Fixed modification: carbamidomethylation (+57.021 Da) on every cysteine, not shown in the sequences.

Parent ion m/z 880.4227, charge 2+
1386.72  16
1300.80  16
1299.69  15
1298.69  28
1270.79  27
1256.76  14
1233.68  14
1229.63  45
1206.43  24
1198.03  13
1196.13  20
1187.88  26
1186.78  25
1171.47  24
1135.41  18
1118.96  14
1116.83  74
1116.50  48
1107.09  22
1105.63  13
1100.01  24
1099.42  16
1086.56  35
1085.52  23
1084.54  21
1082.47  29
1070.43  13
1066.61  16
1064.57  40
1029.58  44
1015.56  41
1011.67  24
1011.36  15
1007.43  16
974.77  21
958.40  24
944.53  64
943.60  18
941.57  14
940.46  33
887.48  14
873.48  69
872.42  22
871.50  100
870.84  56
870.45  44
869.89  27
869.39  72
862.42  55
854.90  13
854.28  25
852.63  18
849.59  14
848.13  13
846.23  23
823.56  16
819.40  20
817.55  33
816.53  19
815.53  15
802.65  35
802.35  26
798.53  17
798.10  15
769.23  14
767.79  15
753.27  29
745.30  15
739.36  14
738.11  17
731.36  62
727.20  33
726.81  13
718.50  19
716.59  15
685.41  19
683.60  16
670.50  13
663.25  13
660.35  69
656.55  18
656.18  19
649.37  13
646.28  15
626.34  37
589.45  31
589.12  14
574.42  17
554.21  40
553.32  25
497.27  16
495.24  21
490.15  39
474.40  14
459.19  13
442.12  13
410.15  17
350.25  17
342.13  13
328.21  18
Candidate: EGEGSAITAAAAAAVDEAR
Conf.: confident, 99%
Lower-ranked matches: n/a
PTMs: none; Elemental formula: C71H118N22O30; Monoisotopic mass: 1758.8384 Da; Error: -4.3 ppm; Intensity explained: 39%; Bonds covered: 11 of 18; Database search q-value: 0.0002; Stretches of unproven order: E1-S5, D16-R19
Explained peaks: 442.12 = b5-18; 490.15 = y4; 589.45 = y5; 626.34 = b7-18; 660.35 = y6; 731.36 = y7; 745.30 = b8; 802.65 = y8; 816.53 = b9; 869.39 = b10-18; 871.50 = prec-18(2+); 873.48 = y9; 887.48 = b10; 940.46 = b11-18; 941.57 = b11-18+i; 944.53 = y10; 958.40 = b11; 1015.56 = y11; 1029.58 = b12; 1082.47 = b13-18; 1116.83 = y12; 1171.47 = b14; 1229.63 = y13; 1270.79 = b15; 1300.80 = y14

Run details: The sample was taken from Prymnesium parvum. The sample: strain: 12B1; material: lyophilized cell pellet; extract: tryptic peptides (urea/SDS lysate). enzyme=trypsin. Fragmentation: CID; instrument: Orbitrap Fusion. Low-resolution MS/MS; allow 0.5 m/z on fragment masses.